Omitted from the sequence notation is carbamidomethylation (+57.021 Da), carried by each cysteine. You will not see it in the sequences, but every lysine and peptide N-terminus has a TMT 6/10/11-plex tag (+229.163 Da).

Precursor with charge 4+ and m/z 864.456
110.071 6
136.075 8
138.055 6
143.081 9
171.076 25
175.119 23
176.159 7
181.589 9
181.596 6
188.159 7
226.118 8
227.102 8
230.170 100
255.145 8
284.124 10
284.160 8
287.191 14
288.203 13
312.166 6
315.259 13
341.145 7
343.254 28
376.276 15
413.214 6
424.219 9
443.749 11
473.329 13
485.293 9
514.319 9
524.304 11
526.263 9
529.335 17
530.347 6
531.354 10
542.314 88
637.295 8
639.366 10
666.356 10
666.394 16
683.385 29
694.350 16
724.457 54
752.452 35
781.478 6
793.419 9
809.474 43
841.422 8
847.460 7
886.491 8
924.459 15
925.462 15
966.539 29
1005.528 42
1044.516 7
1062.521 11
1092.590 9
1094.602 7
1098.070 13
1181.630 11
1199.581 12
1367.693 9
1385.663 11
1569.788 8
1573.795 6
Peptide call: GPTGPIGP(ox)P(ox)GPAGQP(ox)GDKGESGAP(ox)GLP(ox)GIAGPR
ID confidence: very low, 35%
Neutral mass: 3453.795 Da
What each peak is: 143.08 -> int(GP(ox)-CO) | 171.08 -> int(GP(ox)) | 175.12 -> y1 | 226.12 -> int(GPA) | 227.10 -> int(P(ox)P(ox)) | 230.17 -> intact tag | 255.15 -> y2-NH3 | 284.12 -> int(GP(ox)P(ox)) | 284.16 -> int(IGP(ox)) | 287.19 -> b1 | 312.17 -> y3-NH3 | 341.15 -> int(GP(ox)P(ox)G) | 485.29 -> b3 | 514.32 -> a4 | 524.30 -> b4-H2O | 542.31 -> b4 | 639.37 -> b5 | 666.36 -> y7-NH3 | 683.39 -> y7 | 724.46 -> a6 | 752.45 -> b6 | 781.48 -> a7 | 809.47 -> b7 | 966.54 -> y10 | 1005.53 -> y19++ | 1092.59 -> b10 | 1094.60 -> y12 | 1098.07 -> y21++ | 1181.63 -> y13 | 1367.69 -> y15

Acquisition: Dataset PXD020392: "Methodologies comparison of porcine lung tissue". The sample is from Sus scrofa domesticus. Sample details: material: lung tissue; tmt mix: control and hydrogen sulfide inhalation lung samples; fraction: fraction 4. Proteins were proteolysed with trypsin. Note that the data were acquired on Orbitrap Fusion Lumos with HCD fragmentation.